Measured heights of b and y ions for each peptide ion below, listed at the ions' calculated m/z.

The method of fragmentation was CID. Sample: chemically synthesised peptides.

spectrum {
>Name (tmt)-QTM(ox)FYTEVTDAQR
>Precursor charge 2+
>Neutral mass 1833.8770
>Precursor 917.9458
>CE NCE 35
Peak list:
303.178 : 3 y2,
358.229 : 29 b1,
374.215 : 100 y3,
459.276 : 17 b2,
460.228 : 1 y8++,
489.242 : 9 y4,
541.759 : 1 y9++,
590.289 : 15 y5,
606.312 : 12 b3,
688.811 : 3 y11++,
689.358 : 60 y6,
753.380 : 17 b4,
818.400 : 16 y7,
919.448 : 2 y8,
1017.491 : 10 b6,
1082.511 : 56 y9,
1146.534 : 33 b7,
1229.580 : 36 y10,
1245.602 : 24 b8,
1346.650 : 11 b9,
1376.615 : 9 y11,
1461.677 : 100 b10,
1477.663 : 29 y12,
1532.714 : 7 b11,
1660.773 : 14 b12
}

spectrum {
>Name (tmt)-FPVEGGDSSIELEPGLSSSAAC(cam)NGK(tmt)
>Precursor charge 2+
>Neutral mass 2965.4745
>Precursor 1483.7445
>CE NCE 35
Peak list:
433.297 : 1 y2,
547.340 : 2 y3,
573.360 : 2 b3,
702.402 : 11 b4,
707.371 : 6 y4,
759.424 : 2 b5,
778.408 : 6 y5,
816.445 : 1 b6,
849.445 : 4 y6,
931.472 : 31 b7,
936.477 : 4 y7,
1018.504 : 3 b8,
1023.509 : 7 y8,
1105.536 : 7 b9,
1110.541 : 16 y9,
1218.620 : 8 b10,
1223.625 : 3 y10,
1280.647 : 4 y11,
1347.663 : 20 b11,
1377.699 : 100 y12,
1460.747 : 13 b12,
1506.742 : 10 y13,
1589.790 : 54 b13,
1619.826 : 10 y14,
1686.842 : 1 b14,
1743.864 : 1 b15,
1748.869 : 8 y15,
1856.948 : 4 b16,
1861.953 : 2 y16,
1943.980 : 2 b17,
1948.985 : 3 y17
}

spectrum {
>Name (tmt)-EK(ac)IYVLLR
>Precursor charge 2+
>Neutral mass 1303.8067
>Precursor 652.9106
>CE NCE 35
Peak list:
288.203 : 6 y2,
332.213 : 4 y5++,
359.213 : 37 b1,
388.755 : 2 y6++,
401.287 : 16 y3,
403.237 : 23 b4++,
452.771 : 20 b5++,
473.808 : 2 y7++,
500.355 : 16 y4,
509.313 : 1 b6++,
529.318 : 53 b2,
642.402 : 65 b3,
663.419 : 28 y5,
776.503 : 33 y6,
805.466 : 74 b4,
904.534 : 100 b5,
946.608 : 54 y7,
1017.618 : 94 b6,
1130.702 : 47 b7
}

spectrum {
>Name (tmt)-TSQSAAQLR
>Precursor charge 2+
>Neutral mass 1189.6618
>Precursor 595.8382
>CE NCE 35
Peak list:
175.119 : 18 y1,
288.203 : 10 y2,
331.218 : 24 b1,
387.217 : 2 y7++,
416.262 : 9 y3,
418.250 : 15 b2,
430.733 : 3 y8++,
487.299 : 47 y4,
546.308 : 35 b3,
558.336 : 16 y5,
633.341 : 25 b4,
645.368 : 30 y6,
704.378 : 66 b5,
773.426 : 24 y7,
775.415 : 59 b6,
860.458 : 81 y8,
903.473 : 100 b7,
1016.557 : 62 b8
}

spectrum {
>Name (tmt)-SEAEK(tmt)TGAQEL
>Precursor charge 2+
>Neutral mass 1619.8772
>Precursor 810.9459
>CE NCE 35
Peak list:
317.202 : 3 b1,
446.245 : 9 b2,
488.287 : 2 y7++,
502.295 : 7 b5++,
517.262 : 4 y5,
552.819 : 6 b6++,
581.329 : 10 b7++,
616.848 : 24 b8++,
618.309 : 6 y6,
646.325 : 12 b4,
652.848 : 2 y10++,
680.877 : 64 b9++,
745.399 : 100 b10++,
975.567 : 13 y7,
1003.582 : 5 b5,
1104.610 : 6 y8,
1161.652 : 2 b7,
1175.647 : 9 y9,
1232.689 : 4 b8,
1304.690 : 3 y10
}

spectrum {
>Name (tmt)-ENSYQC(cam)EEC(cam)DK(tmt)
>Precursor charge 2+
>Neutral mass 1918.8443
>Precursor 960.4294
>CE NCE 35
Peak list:
359.213 : 10 b1,
376.276 : 63 y1,
473.256 : 16 b2,
491.303 : 6 y2,
560.288 : 13 b3,
651.333 : 24 y3,
723.351 : 18 b4,
724.305 : 4 y9++,
780.376 : 25 y4,
781.327 : 2 y10++,
851.410 : 32 b5,
909.419 : 11 y5,
1011.440 : 7 b6,
1069.449 : 32 y6,
1140.483 : 18 b7,
1197.508 : 14 y7,
1269.526 : 23 b8,
1360.571 : 16 y8,
1429.556 : 7 b9,
1447.603 : 17 y9,
1544.583 : 100 b10,
1561.646 : 21 y10
}

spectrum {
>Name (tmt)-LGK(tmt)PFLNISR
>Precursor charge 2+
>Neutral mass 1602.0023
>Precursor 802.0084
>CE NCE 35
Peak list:
343.254 : 32 b1,
400.276 : 5 b2,
489.278 : 11 y4,
501.331 : 11 b5++,
557.873 : 11 b6++,
602.362 : 16 y5,
614.895 : 58 b7++,
630.885 : 32 y9++,
671.437 : 47 b8++,
714.953 : 47 b9++,
749.430 : 42 y6,
757.534 : 100 b3,
846.483 : 100 y7,
1001.655 : 11 b5,
1114.739 : 11 b6,
1203.741 : 11 y8,
1228.782 : 21 b7,
1260.763 : 53 y9,
1341.866 : 16 b8,
1428.898 : 32 b9
}

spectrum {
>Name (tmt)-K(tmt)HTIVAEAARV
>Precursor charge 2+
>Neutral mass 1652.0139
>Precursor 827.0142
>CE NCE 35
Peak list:
273.156 : 1 y5++,
274.187 : 1 y2,
345.224 : 2 y3,
416.262 : 29 y4,
519.347 : 27 b5++,
533.804 : 1 y10++,
545.304 : 3 y5,
554.866 : 18 b6++,
587.428 : 48 b1,
616.341 : 9 y6,
619.387 : 44 b7++,
654.906 : 55 b8++,
690.424 : 21 b9++,
715.410 : 16 y7,
724.487 : 19 b2,
768.475 : 100 b10++,
929.541 : 24 y9,
938.619 : 22 b4,
1037.687 : 18 b5,
1066.600 : 61 y10,
1108.724 : 13 b6,
1237.767 : 44 b7,
1308.804 : 4 b8,
1379.841 : 8 b9
}

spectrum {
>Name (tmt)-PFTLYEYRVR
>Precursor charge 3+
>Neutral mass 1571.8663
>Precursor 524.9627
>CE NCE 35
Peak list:
175.119 : 16 y1,
215.648 : 1 y3++,
274.187 : 8 y2,
297.180 : 100 y4++,
361.701 : 3 y5++,
430.288 : 2 y3,
443.233 : 9 y6++,
474.291 : 10 b2,
499.775 : 6 y7++,
550.298 : 4 y8++,
575.339 : 28 b3,
593.352 : 8 y4,
623.833 : 3 y9++,
650.350 : 30 b8++,
688.423 : 37 b4,
699.885 : 65 b9++,
722.394 : 6 y5,
851.486 : 9 b5,
885.458 : 3 y6,
980.529 : 25 b6,
1143.592 : 1 b7
}

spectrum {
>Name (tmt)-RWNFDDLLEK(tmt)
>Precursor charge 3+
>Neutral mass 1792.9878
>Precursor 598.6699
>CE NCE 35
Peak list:
343.700 : 2 b3++,
376.276 : 15 y1,
386.271 : 1 b1,
417.235 : 1 b4++,
474.748 : 34 b5++,
505.318 : 21 y2,
532.262 : 100 b6++,
554.808 : 11 y7++,
572.351 : 4 b2,
588.804 : 15 b7++,
618.402 : 12 y3,
645.346 : 15 b8++,
686.394 : 1 b3,
709.867 : 10 b9++,
731.486 : 28 y4,
833.462 : 1 b4,
846.513 : 15 y5
}

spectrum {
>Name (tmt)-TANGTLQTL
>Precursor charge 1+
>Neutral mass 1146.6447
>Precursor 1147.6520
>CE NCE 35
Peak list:
331.218 : 2 b1,
402.255 : 5 b2,
516.298 : 12 b3,
573.319 : 10 b4,
674.367 : 44 b5,
746.404 : 2 y7,
787.451 : 49 b6,
817.441 : 3 y8,
915.510 : 100 b7,
1016.557 : 66 b8
}

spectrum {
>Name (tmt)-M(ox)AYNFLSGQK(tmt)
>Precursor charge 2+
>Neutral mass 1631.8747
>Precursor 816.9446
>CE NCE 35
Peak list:
376.276 : 55 y1,
377.206 : 32 b1,
448.243 : 19 b2,
504.334 : 10 y2,
561.356 : 58 y3,
611.306 : 32 b3,
628.845 : 5 y9++,
648.388 : 100 y4,
725.349 : 28 b4,
761.472 : 75 y5,
872.417 : 31 b5,
908.540 : 53 y6,
985.501 : 39 b6,
1022.583 : 66 y7,
1072.533 : 21 b7,
1129.555 : 7 b8,
1185.646 : 54 y8,
1256.684 : 64 y9,
1257.614 : 50 b9
}

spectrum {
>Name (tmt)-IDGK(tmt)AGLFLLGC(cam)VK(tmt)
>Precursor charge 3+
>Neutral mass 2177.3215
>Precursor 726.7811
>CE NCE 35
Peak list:
343.254 : 4 b1,
376.276 : 16 y1,
436.784 : 3 b4++,
458.281 : 26 b2,
459.786 : 4 y6++,
472.302 : 6 b5++,
475.344 : 11 y2,
500.813 : 13 b6++,
557.355 : 37 b7++,
630.889 : 86 b8++,
635.375 : 15 y3,
687.431 : 100 b9++,
692.396 : 70 y4,
743.974 : 85 b10++,
772.484 : 29 b11++,
805.480 : 33 y5,
832.520 : 1 y11++,
852.500 : 12 b12++,
861.031 : 60 y12++,
872.561 : 1 b4,
902.034 : 7 b13++,
918.564 : 31 y6,
943.598 : 1 b5,
1000.619 : 1 b6,
1065.633 : 10 y7,
1113.703 : 2 b7,
1178.717 : 1 y8,
1235.738 : 3 y9,
1260.772 : 2 b8,
1306.775 : 2 y10,
1373.856 : 2 b9,
1486.940 : 1 b10
}

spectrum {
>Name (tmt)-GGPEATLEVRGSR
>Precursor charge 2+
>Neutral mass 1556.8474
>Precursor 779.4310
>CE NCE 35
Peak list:
262.151 : 2 y2,
287.192 : 6 b1,
319.172 : 14 y3,
344.213 : 12 b2,
441.266 : 3 b3,
459.262 : 1 y8++,
475.274 : 4 y4,
494.780 : 3 y9++,
559.302 : 3 y10++,
570.308 : 75 b4,
574.342 : 76 y5,
607.828 : 8 y11++,
636.339 : 4 y12++,
641.346 : 16 b5,
648.859 : 7 b11++,
692.375 : 45 b12++,
703.385 : 5 y6,
742.393 : 16 b6,
816.469 : 5 y7,
855.477 : 15 b7,
917.516 : 10 y8,
984.520 : 100 b8,
988.553 : 44 y9,
1083.588 : 10 b9,
1117.596 : 1 y10,
1214.649 : 5 y11,
1239.689 : 18 b10,
1271.670 : 5 y12,
1296.711 : 3 b11,
1383.743 : 16 b12
}